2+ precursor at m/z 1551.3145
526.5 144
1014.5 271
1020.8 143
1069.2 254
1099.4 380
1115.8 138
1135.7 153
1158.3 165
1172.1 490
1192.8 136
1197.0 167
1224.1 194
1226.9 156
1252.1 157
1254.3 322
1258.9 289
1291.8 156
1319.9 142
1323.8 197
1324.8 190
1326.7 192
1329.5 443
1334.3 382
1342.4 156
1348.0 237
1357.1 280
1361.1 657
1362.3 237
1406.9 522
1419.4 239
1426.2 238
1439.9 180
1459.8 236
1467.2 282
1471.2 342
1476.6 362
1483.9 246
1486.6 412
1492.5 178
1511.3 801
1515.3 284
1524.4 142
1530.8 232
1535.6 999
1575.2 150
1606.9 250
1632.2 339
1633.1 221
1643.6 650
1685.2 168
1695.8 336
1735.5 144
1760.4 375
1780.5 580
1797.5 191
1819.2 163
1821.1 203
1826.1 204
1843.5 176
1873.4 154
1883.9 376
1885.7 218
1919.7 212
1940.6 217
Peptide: LFNAPVGDSEQAIGAGTIGSSEAIMLAGLALK (60%); another sequence or form (40%)
Observed mass: 3100.614 Da
Matched peaks: y14 (1361.1), y16 (1575.2), y17 (1632.2), y19 (1760.4), y20 (1873.4), b15 (1471.2), y18-H2O (1685.2), b5-NH3 (526.5), y17 13C (1633.1)

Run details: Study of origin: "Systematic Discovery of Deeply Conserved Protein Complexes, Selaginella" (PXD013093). The sample was sourced from Selaginella moellendorffii. Experimental condition: run type: fraction series; material: green tissue; extract: native protein extract, size exclusion chromatography; fraction: SEC fraction 30. The peptides come from proteins digested with trypsin. Recorded on Orbitrap Fusion Lumos. The fragment scans are low resolution (about ±0.5 m/z).